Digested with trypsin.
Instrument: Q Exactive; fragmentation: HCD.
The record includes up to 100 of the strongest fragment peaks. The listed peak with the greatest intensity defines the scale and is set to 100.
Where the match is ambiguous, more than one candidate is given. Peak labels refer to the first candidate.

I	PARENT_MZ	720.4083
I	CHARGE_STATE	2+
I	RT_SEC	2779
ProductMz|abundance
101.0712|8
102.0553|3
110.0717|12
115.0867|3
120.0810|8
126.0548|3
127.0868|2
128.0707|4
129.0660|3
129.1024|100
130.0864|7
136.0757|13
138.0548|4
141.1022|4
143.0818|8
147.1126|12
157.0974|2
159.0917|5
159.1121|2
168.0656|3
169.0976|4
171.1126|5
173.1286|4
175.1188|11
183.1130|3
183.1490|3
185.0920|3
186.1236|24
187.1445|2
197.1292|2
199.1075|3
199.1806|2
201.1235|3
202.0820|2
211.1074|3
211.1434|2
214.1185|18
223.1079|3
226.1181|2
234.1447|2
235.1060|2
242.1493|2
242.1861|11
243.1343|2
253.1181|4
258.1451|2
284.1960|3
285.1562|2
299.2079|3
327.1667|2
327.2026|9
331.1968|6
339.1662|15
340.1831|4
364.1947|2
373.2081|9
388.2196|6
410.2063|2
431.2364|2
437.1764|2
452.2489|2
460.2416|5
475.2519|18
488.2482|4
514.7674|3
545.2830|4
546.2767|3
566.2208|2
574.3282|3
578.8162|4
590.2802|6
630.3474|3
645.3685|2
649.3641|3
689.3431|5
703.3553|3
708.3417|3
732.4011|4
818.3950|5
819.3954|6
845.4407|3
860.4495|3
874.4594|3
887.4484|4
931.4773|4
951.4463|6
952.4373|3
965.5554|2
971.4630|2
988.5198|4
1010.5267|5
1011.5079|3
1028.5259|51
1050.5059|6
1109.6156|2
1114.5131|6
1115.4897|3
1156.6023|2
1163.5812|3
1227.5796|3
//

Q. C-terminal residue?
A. K, lysine.

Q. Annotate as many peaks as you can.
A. 147.1126 y1+, 234.1447 y2+, 331.1968 y3+, 388.2196 y4+, 475.2519 y5+, 590.2802 y6+, 689.3431 y7+, 818.3950 y8+, 931.4773 y9+, 1028.5259 y10+, 514.7674 y10++, 1156.6023 y11+, 578.8162 y11++, 171.1126 b2+, 284.1960 b3+, 965.5554 b9+, 1109.6156 b11+, 129.1024 y1-H2O+, 130.0864 y1-NH3+, 1010.5267 y10-H2O+, 1011.5079 y10-NH3+, 299.2079 GLK internal, 102.0553 imm. E

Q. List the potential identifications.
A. LGLKPLEVDSGPSK (0.99)

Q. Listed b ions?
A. b2, b3, b9 and b11.

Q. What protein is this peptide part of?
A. LD23187p (Dmel\CG6686, Q95TU2), residues 291 to 304.